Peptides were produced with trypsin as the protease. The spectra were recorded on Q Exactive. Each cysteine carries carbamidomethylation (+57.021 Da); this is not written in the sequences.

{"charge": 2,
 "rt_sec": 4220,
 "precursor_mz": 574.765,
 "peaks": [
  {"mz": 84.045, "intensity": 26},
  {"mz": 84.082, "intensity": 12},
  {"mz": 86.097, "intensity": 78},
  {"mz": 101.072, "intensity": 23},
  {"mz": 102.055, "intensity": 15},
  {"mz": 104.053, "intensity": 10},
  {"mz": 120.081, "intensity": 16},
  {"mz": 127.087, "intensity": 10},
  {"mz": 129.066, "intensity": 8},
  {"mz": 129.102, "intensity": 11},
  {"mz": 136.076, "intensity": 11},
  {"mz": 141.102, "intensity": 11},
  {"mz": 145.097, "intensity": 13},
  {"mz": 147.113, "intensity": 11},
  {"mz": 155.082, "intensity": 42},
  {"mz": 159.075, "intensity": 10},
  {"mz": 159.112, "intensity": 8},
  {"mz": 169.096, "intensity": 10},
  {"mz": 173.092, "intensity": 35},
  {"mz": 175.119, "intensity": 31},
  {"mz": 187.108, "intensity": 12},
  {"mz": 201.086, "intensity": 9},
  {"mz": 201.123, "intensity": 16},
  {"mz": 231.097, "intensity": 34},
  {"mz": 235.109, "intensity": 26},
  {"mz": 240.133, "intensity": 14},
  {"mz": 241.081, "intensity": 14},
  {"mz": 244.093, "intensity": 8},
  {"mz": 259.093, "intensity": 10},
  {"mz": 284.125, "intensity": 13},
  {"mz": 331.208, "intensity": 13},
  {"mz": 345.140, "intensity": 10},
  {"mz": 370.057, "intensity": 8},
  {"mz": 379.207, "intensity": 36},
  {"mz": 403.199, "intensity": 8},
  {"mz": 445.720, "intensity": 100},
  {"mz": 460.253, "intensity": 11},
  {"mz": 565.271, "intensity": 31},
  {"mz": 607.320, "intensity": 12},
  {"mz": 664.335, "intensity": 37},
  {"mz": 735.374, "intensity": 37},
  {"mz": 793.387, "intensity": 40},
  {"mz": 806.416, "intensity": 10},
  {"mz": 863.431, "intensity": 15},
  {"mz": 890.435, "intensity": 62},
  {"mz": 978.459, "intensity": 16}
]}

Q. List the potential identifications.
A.
1) EEPGEFEGVR [confident, 98%]

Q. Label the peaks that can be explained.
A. 84.045 Imm-E-18 | 102.055 a1 | 120.081 Imm-F | 175.119 y1 | 231.097 a2 | 241.081 b2-18 | 259.093 b2 | 284.125 int. EPG | 331.208 y3 | 445.720 y8^2 | 460.253 y4 | 607.320 y5 | 793.387 y7 | 890.435 y8

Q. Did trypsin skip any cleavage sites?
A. The peptide contains none.